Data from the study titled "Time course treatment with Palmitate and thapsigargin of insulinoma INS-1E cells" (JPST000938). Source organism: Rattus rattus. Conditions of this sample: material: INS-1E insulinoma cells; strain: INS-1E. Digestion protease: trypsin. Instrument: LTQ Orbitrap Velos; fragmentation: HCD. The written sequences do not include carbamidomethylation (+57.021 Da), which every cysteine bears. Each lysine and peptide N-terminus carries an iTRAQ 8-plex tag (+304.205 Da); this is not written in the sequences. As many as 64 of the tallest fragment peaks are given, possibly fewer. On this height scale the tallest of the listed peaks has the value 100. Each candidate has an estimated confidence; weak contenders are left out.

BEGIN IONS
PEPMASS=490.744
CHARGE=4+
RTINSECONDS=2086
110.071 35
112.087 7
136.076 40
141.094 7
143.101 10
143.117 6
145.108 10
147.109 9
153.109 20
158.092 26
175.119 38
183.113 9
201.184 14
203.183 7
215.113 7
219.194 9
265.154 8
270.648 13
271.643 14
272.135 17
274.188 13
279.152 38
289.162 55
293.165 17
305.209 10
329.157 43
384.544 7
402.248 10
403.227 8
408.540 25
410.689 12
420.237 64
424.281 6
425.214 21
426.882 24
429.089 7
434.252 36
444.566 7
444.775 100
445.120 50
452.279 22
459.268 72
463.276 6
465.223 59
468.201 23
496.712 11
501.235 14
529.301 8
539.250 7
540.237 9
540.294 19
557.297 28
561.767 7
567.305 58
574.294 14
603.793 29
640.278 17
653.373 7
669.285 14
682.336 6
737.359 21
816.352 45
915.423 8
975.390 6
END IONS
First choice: FDDRGRGDYDGIGGR
Match probability: 0.99
Other contenders: -
Formula: C75[13C]7H126N27[15N]O28 | Explained intensity: 45% | Backbone bonds with an ion: 10 of 14 | Order not fixed by the main ion series: G5-D8
Fragment matches: 175.12 -> y1; 289.16 -> y3; 402.25 -> y4; 459.27 -> y5; 574.29 -> y6; 737.36 -> y7; 561.77 -> y11++; 426.88 -> y12+++; 465.22 -> y13+++; 452.28 -> b1; 567.31 -> b2; 682.34 -> b3; 408.54 -> b8+++; 501.24 -> b10+++; 158.09 -> y1-NH3; 215.11 -> y2-NH3; 272.14 -> y3-NH3; 603.79 -> b8-NH3++; 424.28 -> a1; 329.16 -> internal DRG; 112.09 -> R-NH3 immonium; 136.08 -> Y immonium; 305.21 -> cleaved tag